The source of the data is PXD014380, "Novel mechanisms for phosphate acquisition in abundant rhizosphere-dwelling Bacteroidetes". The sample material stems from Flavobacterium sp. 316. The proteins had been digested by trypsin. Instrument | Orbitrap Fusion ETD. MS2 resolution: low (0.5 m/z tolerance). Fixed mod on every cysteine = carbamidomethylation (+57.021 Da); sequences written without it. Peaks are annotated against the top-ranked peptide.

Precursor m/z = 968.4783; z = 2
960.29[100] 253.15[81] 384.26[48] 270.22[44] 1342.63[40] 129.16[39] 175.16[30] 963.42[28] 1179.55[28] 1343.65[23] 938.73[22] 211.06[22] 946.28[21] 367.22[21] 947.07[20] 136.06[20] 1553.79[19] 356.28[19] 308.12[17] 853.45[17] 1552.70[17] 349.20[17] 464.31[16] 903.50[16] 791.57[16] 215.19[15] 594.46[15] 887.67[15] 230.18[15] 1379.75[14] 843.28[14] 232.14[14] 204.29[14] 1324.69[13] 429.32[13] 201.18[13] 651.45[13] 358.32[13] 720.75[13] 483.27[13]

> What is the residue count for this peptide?
Length: 17 residues.

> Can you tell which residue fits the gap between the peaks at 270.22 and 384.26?
The two peaks differ by 114.04; this matches asparagine (N), residue mass 114.04.

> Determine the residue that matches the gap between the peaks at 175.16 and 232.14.
gap=56.98; residue=glycine (G); residue mass=57.02

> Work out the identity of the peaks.
- y1+ +R, 175.16
- y2+ +G, 232.14
- y7+, 791.57
- y9+ +TA, 963.42
- y11+ +SE, 1179.55
- y12+ +Y, 1342.63
- y14+ +PI, 1552.70
- b2+ +LR, 270.22
- b3+ +N, 384.26
- b5+ +PI, 594.46
- b12+, 1379.75
- y2-NH3+, 215.19
- y4-NH3+, 483.27
- y12-H2O+, 1324.69
- b2-NH3+, 253.15
- b3-NH3+, 367.22
- b4-NH3+, 464.31
- a3+, 356.28
- imm(Y), 136.06
- y12+ iso1, 1343.65
- y14+ iso1, 1553.79

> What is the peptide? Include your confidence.
LRNPIYSETAAYGHMGR 99%

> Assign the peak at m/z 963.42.
The identity of the m/z 963.42 peak is y9+: the last 9 residues (TAAYGHMGR), charge 1+.

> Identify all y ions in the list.
y1, y2, y7, y9, y11, y12 and y14.

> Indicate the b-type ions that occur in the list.
b2, b3, b5 and b12.